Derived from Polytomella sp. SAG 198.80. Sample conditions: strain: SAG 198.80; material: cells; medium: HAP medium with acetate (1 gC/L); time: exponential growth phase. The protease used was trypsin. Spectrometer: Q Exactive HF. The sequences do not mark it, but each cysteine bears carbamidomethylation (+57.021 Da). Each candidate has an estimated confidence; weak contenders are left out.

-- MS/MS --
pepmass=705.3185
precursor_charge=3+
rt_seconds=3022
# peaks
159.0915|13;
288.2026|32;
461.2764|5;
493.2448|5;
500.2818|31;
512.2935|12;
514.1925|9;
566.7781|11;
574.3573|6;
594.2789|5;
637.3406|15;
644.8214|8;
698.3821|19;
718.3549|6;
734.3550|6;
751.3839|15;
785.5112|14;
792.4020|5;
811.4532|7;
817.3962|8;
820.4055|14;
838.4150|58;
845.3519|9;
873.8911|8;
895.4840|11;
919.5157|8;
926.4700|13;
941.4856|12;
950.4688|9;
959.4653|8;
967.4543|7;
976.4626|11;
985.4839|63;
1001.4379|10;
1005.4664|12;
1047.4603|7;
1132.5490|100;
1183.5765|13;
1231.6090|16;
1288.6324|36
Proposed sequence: ETWDM[+15.9949]FGVFFSNHPDLR
Confidence: 99%
Mods: oxidation on M5
Chemical formula: C97H132N24O28S
Mass error: -1.3 ppm
Intensity explained: 67%
Protein: NADH:ubiquinone oxidoreductase 30kDa subunit domain-containing protein (PPAR00522_LOCUS17998, A0A7S0VFV2)
Position in protein: 171-187
Neutral mass: 2112.934 Da
Matched peaks: 159.09 [imm(W)] | 288.20 [y2] | 493.24 [y8²⁺] | 500.28 [y4] | 514.19 [b4-H2O] | 566.78 [y9²⁺] | 637.34 [y5] | 644.82 [y11²⁺] | 718.35 [y12²⁺] | 734.36 [y6-NH3] | 751.38 [y6] | 820.41 [y7-H2O] | 838.42 [y7] | 985.48 [y8] | 1132.55 [y9] | 1231.61 [y10] | 1288.63 [y11]